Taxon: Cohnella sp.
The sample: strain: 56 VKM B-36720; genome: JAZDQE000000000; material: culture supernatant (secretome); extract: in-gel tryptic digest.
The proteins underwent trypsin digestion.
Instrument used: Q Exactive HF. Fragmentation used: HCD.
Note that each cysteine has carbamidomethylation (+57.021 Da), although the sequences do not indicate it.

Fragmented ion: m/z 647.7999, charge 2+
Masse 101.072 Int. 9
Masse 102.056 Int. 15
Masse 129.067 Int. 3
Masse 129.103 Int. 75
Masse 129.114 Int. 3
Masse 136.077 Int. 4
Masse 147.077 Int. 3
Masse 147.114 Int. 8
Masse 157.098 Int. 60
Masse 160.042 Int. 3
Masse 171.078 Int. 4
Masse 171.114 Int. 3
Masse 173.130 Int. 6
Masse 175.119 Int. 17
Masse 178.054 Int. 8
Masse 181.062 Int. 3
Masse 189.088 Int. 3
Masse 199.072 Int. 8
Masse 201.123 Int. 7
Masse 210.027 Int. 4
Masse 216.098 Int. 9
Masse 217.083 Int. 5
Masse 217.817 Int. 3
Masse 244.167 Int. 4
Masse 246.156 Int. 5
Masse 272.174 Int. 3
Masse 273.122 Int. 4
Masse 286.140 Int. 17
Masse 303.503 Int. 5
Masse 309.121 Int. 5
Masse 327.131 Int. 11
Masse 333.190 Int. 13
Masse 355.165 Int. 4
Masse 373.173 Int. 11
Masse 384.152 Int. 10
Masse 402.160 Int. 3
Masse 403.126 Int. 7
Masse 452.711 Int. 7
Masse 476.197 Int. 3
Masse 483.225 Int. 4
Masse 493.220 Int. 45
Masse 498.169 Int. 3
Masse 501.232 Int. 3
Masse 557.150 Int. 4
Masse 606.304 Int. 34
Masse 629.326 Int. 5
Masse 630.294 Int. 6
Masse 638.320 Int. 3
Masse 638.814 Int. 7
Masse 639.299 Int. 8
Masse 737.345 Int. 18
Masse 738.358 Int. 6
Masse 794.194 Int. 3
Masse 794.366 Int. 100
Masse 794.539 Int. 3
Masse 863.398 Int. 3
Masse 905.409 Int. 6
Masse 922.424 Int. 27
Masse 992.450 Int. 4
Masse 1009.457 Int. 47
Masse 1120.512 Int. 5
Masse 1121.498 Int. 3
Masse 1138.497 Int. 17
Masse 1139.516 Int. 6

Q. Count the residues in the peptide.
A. Number of residues: 12.

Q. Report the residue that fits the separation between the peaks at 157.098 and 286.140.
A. The interval measures 129.042 and matches glutamate (E), residue mass 129.043.

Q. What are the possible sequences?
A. GVESQGMICSAR [confident, 99%]

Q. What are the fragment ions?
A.
m/z 175.119: y1
m/z 246.156: y2
m/z 333.190: y3
m/z 493.220: y4
m/z 606.304: y5
m/z 737.345: y6
m/z 794.366: y7
m/z 922.424: y8
m/z 1009.457: y9
m/z 1138.497: y10
m/z 157.098: b2
m/z 286.140: b3
m/z 373.173: b4
m/z 501.232: b5
m/z 476.197: y4-NH3
m/z 452.711: y8-H2O^2
m/z 355.165: b4-H2O
m/z 483.225: b5-H2O
m/z 129.103: a2
m/z 189.088: internal ES-CO
m/z 199.072: internal ES-H2O
m/z 216.098: internal SQ
m/z 217.083: internal ES
m/z 273.122: internal SQG
m/z 402.160: internal ESQG
m/z 101.072: imm Q
m/z 102.056: imm E
m/z 129.114: imm R

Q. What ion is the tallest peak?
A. The annotation at m/z 794.366 is y7, which stands for the last 7 residues (GMICSAR), charge 1+.

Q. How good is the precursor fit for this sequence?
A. Calculation gives m/z 647.7976, hence an error of +3.6 ppm.

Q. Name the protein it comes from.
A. Phenylalanine--tRNA ligase beta subunit (pheT, A0A3D9IXK5, Cohnella phaseoli), residues 113 to 124 (other genes whose proteins hold it: 1).